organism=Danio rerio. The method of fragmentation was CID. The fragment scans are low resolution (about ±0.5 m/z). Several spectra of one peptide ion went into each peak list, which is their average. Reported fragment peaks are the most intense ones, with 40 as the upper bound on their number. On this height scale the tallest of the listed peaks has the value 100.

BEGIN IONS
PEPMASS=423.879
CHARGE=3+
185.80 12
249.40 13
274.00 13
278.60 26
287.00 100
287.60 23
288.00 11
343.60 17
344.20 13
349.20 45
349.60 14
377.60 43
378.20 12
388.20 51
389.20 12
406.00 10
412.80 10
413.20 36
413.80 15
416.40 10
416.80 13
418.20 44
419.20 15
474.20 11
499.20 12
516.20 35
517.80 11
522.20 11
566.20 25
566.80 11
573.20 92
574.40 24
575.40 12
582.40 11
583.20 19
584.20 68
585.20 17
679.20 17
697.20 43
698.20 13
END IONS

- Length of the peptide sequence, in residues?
  11 amino acid residues.

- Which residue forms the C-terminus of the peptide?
  It is arginine (R).

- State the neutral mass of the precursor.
  The neutral mass is 1268.615 Da, from (m/z − 1.00728) × 3.

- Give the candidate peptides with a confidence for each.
    FSYDAIGQNVR, probability 99%

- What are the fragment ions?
  287.00 is y5^2 | 573.20 is y5 | 584.20 is b5 | 388.20 is y3 | 349.20 is b6^2 | 697.20 is b6 | 377.60 is b7^2 | 516.20 is y4 | 585.20 is b5 M+1 | 343.60 is y6^2 | 679.20 is b6-H2O | 698.20 is b6 M+1 | 274.00 is y2 | 499.20 is y4-NH3 or b9^2 | 389.20 is y3 M+1

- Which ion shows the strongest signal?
  The ion at m/z 287.00 is y5^2, corresponding to the last 5 residues (GQNVR), charge 2+.

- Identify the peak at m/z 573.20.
  m/z 573.20 corresponds to y5, i.e. the last 5 residues (GQNVR), charge 1+.